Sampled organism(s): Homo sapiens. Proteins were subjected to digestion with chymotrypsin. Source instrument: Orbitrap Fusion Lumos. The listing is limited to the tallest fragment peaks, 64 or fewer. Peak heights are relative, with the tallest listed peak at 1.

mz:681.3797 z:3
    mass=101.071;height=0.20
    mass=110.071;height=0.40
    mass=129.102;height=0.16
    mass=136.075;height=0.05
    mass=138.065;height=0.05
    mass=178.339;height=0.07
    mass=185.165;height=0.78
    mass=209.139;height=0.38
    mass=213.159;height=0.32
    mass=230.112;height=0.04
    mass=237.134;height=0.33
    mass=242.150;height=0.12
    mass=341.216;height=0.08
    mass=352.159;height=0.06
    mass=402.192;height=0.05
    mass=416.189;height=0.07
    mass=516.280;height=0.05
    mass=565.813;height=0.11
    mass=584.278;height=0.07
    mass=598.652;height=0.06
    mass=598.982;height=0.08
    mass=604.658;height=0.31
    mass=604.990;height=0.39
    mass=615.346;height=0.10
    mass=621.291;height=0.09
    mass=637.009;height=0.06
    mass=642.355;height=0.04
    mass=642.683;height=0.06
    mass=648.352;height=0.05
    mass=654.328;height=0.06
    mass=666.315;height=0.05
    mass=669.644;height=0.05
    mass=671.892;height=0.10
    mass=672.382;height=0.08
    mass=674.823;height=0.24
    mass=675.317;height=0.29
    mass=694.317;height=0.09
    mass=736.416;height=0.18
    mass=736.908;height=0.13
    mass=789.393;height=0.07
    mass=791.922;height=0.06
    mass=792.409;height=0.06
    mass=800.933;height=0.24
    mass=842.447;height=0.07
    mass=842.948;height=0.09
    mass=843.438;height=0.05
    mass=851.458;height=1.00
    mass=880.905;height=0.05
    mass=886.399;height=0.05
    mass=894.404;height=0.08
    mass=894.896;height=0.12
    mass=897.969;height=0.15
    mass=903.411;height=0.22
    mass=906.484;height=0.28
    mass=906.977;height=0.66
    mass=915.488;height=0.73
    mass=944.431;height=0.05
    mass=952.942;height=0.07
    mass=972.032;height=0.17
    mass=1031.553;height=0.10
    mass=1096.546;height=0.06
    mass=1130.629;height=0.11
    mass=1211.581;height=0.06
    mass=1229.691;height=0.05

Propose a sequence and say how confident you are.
{"VLQTEELVVNKQQRETK": 0.99}

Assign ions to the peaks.
y8 (1031.553) | y8++ (516.280) | y9 (1130.629) | y9++ (565.813) | y10 (1229.691) | y10++ (615.346) | y11++ (671.892) | y12++ (736.416) | y13++ (800.933) | y14++ (851.458) | y15++ (915.488) | y16++ (972.032) | y16+++ (648.352) | b2 (213.159) | b3 (341.216) | y1-H2O (129.102) | y13-H2O++ (791.922) | y13-NH3++ (792.409) | y14-H2O++ (842.447) | y14-NH3++ (842.948) | y15-H2O++ (906.484) | y15-NH3++ (906.977) | a2 (185.165) | internal-QT (230.112) | internal-LQ (242.150) | Q immonium (101.071)